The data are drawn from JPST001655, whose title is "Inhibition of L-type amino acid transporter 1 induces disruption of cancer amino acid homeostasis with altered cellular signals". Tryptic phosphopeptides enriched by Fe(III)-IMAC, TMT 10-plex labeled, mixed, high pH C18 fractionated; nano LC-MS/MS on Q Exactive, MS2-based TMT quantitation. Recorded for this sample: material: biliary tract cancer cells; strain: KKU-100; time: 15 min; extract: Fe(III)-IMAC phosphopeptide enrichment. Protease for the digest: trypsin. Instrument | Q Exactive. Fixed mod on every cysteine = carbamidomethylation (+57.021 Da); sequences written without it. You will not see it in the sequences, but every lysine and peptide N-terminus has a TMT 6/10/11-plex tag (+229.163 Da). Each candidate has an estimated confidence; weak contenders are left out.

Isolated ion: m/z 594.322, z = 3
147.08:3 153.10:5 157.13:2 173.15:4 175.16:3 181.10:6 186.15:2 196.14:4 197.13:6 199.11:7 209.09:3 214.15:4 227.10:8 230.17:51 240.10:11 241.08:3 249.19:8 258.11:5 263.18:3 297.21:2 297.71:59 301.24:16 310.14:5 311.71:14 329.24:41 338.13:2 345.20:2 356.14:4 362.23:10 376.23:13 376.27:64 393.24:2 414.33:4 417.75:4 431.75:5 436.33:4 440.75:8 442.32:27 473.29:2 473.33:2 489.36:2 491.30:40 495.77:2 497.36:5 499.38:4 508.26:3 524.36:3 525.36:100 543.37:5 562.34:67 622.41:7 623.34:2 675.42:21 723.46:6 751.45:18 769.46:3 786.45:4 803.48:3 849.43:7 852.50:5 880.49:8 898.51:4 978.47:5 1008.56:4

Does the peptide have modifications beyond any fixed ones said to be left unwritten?
The answer is yes: phosphorylation on T3.

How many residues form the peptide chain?
The peptide has 11 residues.

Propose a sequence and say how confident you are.
VLT[Phospho]PEEQLADK
Chance of being right: 99%

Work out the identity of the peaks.
ion	m/z
int. PE-CO	199.11
int. PE-H2O	209.09
int. PE	227.10
tag ion	230.17
int. EQ-H2O	240.10
int. EQ	258.11
a1	301.24
b1	329.24
int. PEE-H2O	338.13
int. PEE	356.14
y1	376.27
y5-H2O 2+	393.24
a2	414.33
b2	442.32
y2-H2O	473.29
y2	491.30
b3-H3PO4	525.36
y3	562.34
b4-H3PO4	622.41
b3	623.34
y4	675.42
b5-H3PO4	751.45
y5-NH3	786.45
y5	803.48
b5	849.43
b6-H3PO4	880.49
b6	978.47
b7-H3PO4	1008.56

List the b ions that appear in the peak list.
b1, b2, b3, b5 and b6.

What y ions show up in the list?
y1, y2, y3, y4 and y5.